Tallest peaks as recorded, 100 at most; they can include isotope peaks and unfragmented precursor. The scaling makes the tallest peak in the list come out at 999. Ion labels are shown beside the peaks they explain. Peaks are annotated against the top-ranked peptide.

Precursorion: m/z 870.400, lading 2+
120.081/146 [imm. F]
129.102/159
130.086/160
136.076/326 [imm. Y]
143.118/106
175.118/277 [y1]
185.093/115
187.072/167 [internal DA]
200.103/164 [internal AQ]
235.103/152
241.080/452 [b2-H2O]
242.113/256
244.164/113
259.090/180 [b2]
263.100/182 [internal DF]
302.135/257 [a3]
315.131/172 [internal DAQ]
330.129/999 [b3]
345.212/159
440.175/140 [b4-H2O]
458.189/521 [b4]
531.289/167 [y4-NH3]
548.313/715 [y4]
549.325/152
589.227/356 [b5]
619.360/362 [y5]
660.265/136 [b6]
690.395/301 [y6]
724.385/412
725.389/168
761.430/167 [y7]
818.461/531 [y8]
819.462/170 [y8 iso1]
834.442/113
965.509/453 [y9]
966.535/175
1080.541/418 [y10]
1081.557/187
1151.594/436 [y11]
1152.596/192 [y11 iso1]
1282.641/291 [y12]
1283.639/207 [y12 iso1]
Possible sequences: {"[Acetyl]-TDAQMADFGAAAPYLR": "99%"}
PTMs: acetylation on the N-terminus
Intensity explained: 79%
Bond coverage: 12 of 15
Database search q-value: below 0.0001
Observed mass: 1738.785 Da
Order not shown by the fragments: T1-D2, P13-L15

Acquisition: organism=Rattus norvegicus. Digestion was done with trypsin. Source instrument: Q Exactive.